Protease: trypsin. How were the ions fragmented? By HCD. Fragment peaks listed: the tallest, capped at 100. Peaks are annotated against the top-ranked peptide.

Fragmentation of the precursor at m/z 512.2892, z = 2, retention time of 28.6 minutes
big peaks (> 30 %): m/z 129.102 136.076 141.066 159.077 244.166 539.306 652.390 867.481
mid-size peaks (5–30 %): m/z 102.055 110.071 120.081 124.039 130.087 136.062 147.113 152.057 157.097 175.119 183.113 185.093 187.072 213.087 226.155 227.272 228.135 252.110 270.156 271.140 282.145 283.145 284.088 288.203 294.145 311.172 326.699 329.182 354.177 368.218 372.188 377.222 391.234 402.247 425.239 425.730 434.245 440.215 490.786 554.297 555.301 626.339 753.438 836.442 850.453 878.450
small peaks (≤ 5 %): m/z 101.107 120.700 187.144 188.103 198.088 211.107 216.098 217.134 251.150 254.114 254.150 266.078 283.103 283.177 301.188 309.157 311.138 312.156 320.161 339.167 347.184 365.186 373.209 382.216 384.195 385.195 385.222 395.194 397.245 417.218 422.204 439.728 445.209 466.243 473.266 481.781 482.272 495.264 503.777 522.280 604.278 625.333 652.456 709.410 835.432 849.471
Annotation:
y1 +R: 175.119
y2 +L: 288.203
y3 +N: 402.247
y4 +H: 539.306
y4^2: 270.156
y5 +I: 652.390
y5^2: 326.699
y6 +T: 753.438
y6^2: 377.222
y7 +N: 867.481
y7^2: 434.245
b1 +[Carbamyl]-L: 157.097
b2 +N: 271.140
b3 +T: 372.188
y3-NH3: 385.222
y4-NH3: 522.280
y6-H2O^2: 368.218
y7-NH3: 850.453
y7-NH3^2: 425.730
b2-NH3: 254.114
b3-H2O: 354.177
a1: 129.102
prec-NH3^2: 503.777
int. NT-CO: 188.103
int. NT-H2O: 198.088
int. NT: 216.098
int. NL: 228.135
int. IH: 251.150
int. HN: 252.110
int. NTI-H2O: 311.172
int. NTI: 329.182
int. NTIH: 466.243
immonium H: 110.071
Peptide: [Carbamyl]-LNTIHNLR [highly likely]
Mods: carbamylation on the N-terminus
Calculated mass: 1022.5621 Da
Matched intensity: 45%
Bond coverage: 7 of 7
Observed mass: 1022.564 Da